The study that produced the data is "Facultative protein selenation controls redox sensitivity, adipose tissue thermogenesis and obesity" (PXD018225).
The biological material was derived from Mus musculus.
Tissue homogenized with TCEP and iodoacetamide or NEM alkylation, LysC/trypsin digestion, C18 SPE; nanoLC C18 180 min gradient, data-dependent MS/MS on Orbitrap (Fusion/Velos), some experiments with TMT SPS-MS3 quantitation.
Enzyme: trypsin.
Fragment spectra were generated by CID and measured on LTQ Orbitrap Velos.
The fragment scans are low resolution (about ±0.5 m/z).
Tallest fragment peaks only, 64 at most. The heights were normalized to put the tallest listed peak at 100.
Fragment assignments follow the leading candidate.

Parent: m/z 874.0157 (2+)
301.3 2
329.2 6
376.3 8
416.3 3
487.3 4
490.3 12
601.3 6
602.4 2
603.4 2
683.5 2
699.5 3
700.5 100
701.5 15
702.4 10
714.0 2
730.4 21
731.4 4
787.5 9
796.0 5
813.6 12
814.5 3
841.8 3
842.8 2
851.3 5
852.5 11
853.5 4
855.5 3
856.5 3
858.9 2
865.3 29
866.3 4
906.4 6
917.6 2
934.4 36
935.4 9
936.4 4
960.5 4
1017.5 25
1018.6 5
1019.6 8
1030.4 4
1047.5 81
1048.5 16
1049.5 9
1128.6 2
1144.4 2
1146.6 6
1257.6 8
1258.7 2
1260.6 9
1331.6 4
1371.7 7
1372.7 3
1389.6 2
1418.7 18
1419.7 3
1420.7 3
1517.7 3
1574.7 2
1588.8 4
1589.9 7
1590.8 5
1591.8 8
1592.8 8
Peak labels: y1 +K[TMT6plex] at 376.3, y2 +N at 490.3, y3 +I at 603.4, y4 +P at 700.5, y5 +I at 813.6, y6 +F at 960.5, y7 +G at 1017.5, y8 +E at 1146.6, y9 +N at 1260.6, y10 +A at 1331.6, y11 +S at 1418.7, b1 +[TMT6plex]-V at 329.2, b2 +S at 416.3, b3 +A at 487.3, b4 +N at 601.3, b5 +E at 730.4, b6 +G at 787.5, b7 +F at 934.4, b8 +I at 1047.5, b10 +PI at 1257.6, b11 +N at 1371.7, y4-NH3 at 683.5, y8-H2O at 1128.6, b8-NH3 at 1030.4, a1 at 301.3, a7 at 906.4, a8 at 1019.6, b4 13C at 602.4, y4 13C at 701.5, b5 13C at 731.4, y5 13C at 814.5, b7 13C at 935.4, y7 13C at 1018.6, b8 13C at 1048.5, b10 13C at 1258.7, b11 13C at 1372.7, y11 13C at 1419.7
Top hit: [TMT6plex]-VSANEGFIPINK[TMT6plex] 0.99
Bond coverage: 11 of 11
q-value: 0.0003
Protein's organism: Mus musculus
Measured neutral mass: 1746.017 Da
Order not shown by the fragments: none